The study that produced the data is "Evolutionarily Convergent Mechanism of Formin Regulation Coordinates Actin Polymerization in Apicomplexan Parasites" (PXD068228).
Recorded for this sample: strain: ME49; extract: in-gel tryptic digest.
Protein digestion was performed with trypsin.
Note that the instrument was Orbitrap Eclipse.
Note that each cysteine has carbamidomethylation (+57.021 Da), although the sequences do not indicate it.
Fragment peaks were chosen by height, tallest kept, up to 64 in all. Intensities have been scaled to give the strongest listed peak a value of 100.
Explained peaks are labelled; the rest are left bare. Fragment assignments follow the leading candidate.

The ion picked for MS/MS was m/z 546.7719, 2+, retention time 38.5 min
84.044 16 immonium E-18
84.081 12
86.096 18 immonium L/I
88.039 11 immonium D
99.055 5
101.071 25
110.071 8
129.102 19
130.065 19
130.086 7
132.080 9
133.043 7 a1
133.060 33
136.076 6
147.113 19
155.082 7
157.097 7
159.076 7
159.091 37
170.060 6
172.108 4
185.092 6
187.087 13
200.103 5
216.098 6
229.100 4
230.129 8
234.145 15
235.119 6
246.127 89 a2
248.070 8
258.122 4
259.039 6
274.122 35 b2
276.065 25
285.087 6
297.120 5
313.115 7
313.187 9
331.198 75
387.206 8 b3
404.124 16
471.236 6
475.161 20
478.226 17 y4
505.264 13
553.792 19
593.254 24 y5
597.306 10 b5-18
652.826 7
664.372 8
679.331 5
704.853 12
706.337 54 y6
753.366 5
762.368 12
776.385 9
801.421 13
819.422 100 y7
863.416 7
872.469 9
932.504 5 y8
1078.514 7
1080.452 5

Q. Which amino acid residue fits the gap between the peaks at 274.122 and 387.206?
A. The gap equals 113.084 and corresponds to leucine or isoleucine (L/I), which has a residue mass of 113.084.

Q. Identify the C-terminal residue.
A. R (arginine).

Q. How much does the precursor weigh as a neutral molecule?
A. 1091.529 Da. Working: subtract the proton mass 1.00728 from the m/z, then multiply by 2.

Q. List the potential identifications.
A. CIILDESSR (99%)

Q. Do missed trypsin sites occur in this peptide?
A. None were missed.